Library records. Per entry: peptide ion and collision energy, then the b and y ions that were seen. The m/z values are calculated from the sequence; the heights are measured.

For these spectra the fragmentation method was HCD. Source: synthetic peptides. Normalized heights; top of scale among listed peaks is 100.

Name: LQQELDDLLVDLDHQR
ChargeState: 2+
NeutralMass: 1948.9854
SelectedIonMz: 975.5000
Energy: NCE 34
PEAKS
175.119  100.0 (y1)
242.150  60.1 (b2)
303.178  12.8 (y2)
370.208  24.3 (b3)
440.236  95.2 (y3)
499.251  23.9 (b4)
555.263  15.8 (y4)
668.347  45.8 (y5)
783.374  35.7 (y6)
882.443  31.8 (y7)
995.527  27.9 (y8)
1068.557  15.4 (b9)
1223.638  27.7 (y10)
1338.665  19.8 (y11)

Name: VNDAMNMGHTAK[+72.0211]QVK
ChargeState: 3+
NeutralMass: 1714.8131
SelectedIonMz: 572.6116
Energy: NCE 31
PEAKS
147.113  52.2 (y1)
214.119  81.5 (b2)
246.181  31.3 (y2)
329.146  33.2 (b3)
374.240  22.0 (y3)
442.253  34.7 (y7++)
470.764  32.2 (y8++)
536.284  28.9 (y9++)
574.356  28.2 (y4)
593.306  100.0 (y10++)
645.393  18.8 (y5)
658.826  62.7 (y11++)
694.345  30.9 (y12++)
735.827  7.4 (b13++)
746.441  40.6 (y6)
751.858  69.7 (y13++)
808.880  83.3 (y14++)
883.500  40.2 (y7)
940.521  50.2 (y8)
1071.562  31.8 (y9)
1142.472  0.9 (b11)
1185.604  57.6 (y10)
1470.646  1.8 (b13)

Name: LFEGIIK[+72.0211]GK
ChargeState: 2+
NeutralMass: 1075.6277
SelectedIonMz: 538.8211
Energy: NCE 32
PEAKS
147.113  42.4 (y1)
204.134  17.0 (y2)
261.160  50.7 (b2)
390.202  6.6 (b3)
404.250  37.6 (y3)
447.224  17.2 (b4)
517.334  24.0 (y4)
560.308  30.6 (b5)
630.419  2.5 (y5)
687.440  69.2 (y6)
816.483  100.0 (y7)
873.508  4.9 (b7)
963.551  16.0 (y8)

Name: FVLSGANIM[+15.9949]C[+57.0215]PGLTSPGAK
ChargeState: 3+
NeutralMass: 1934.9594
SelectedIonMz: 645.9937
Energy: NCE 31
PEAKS
147.113  41.9 (y1)
247.144  64.7 (b2)
275.171  6.8 (y3)
280.656  3.4 (y6++)
337.198  1.5 (y7++)
360.228  6.8 (b3)
372.224  67.5 (y4)
414.235  50.4 (y9++)
447.260  11.1 (b4)
459.256  21.9 (y5)
560.304  50.2 (y6)
575.319  10.3 (b6)
624.310  0.9 (y12++)
673.388  6.0 (y7)
689.362  19.3 (b7)
730.409  16.2 (y8)
802.446  15.8 (b8)
827.462  100.0 (y9)

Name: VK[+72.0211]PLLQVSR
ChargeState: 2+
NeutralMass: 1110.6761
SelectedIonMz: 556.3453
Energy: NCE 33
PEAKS
175.119  3.6 (y1)
262.151  1.3 (y2)
300.192  13.4 (b2)
361.219  1.5 (y3)
397.245  0.2 (b3)
406.753  8.7 (y7++)
489.278  3.8 (y4)
506.811  3.2 (y8++)
602.362  8.7 (y5)
715.446  5.1 (y6)
812.499  100.0 (y7)
1012.615  0.7 (y8)

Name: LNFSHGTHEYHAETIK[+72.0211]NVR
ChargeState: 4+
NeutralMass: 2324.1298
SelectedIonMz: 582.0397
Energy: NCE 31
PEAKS
175.119  100.0 (y1)
228.134  13.0 (b2)
268.164  3.4 (y6+++)
274.187  27.4 (y2)
294.677  9.3 (y4++)
311.178  2.7 (y7+++)
351.219  4.6 (y5++)
379.185  32.8 (b7++)
388.230  33.5 (y3)
462.235  4.5 (b4)
512.236  3.0 (b9++)
523.599  9.6 (y12+++)
570.312  52.5 (y9++)
588.346  59.4 (y4)
621.975  8.9 (y15+++)
650.985  71.7 (y16+++)
651.844  19.8 (y10++)
700.008  32.1 (y17+++)
701.430  50.1 (y5)
716.365  4.9 (y11++)
784.894  1.3 (y12++)
802.478  85.4 (y6)
835.418  8.5 (y13++)
863.929  28.4 (y14++)
931.521  26.2 (y7)
932.458  21.1 (y15++)
975.974  16.2 (y16++)
1002.558  26.9 (y8)
1302.680  3.6 (y10)

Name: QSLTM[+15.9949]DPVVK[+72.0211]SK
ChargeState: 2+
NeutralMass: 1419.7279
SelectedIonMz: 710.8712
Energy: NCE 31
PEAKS
147.113  57.3 (y1)
216.098  27.4 (b2)
234.145  64.0 (y2)
329.182  15.4 (b3)
422.742  4.0 (y7++)
430.230  6.7 (b4)
434.261  64.3 (y3)
496.260  9.2 (y8++)
533.329  29.5 (y4)
546.784  15.9 (y9++)
577.265  0.9 (b5)
603.326  11.1 (y10++)
632.398  2.7 (y5)
646.842  1.2 (y11++)
692.292  39.1 (b6)
729.451  100.0 (y6)
844.477  51.7 (y7)
888.413  3.2 (b8)
987.482  10.5 (b9)
991.513  21.2 (y8)
1092.561  20.5 (y9)
1205.645  7.1 (y10)

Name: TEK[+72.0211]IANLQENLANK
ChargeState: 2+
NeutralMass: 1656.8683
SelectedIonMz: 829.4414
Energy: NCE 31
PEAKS
147.113  84.4 (y1)
231.098  25.1 (b2)
261.156  77.4 (y2)
332.193  21.0 (y3)
431.214  100.0 (b3)
445.277  17.1 (y4)
544.298  11.9 (b4)
557.796  4.0 (y10++)
559.320  21.9 (y5)
615.335  25.1 (b5)
688.362  36.6 (y6)
699.367  37.0 (b12++)
714.396  37.5 (y12++)
756.389  21.0 (b13++)
816.421  32.2 (y7)
842.462  10.1 (b7)
929.505  12.8 (y8)
970.520  2.0 (b8)
1043.548  51.1 (y9)
1099.563  7.0 (b9)
1114.585  73.0 (y10)
1213.606  5.2 (b10)
1227.669  21.7 (y11)
1427.785  4.6 (y12)

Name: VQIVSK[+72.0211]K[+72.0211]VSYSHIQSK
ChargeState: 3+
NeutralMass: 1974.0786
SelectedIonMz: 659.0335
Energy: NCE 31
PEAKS
147.113  15.5 (y1)
228.134  100.0 (b2)
234.145  20.5 (y2)
306.677  0.7 (y5++)
341.218  27.4 (b3)
350.193  1.1 (y6++)
362.203  12.1 (y3)
431.725  1.0 (y7++)
440.287  4.8 (b4)
464.279  0.2 (b7++)
475.241  3.7 (y8++)
475.287  7.4 (y4)
524.775  2.0 (y9++)
527.319  0.8 (b5)
557.329  0.1 (b9++)
612.346  9.0 (y5)
624.833  4.1 (y10++)
682.377  0.7 (b11++)
699.378  14.7 (y6)
724.891  10.6 (y11++)
727.435  2.7 (b6)
750.906  0.4 (b12++)
768.407  29.2 (y12++)
817.941  10.3 (y13++)
862.442  12.4 (y7)
871.478  0.2 (b14++)
874.483  12.2 (y14++)
927.551  0.5 (b7)
938.512  0.6 (y15++)
949.474  32.6 (y8)
1048.542  28.7 (y9)
1248.658  10.2 (y10)
1448.774  1.2 (y11)
1535.806  6.0 (y12)
1634.875  0.8 (y13)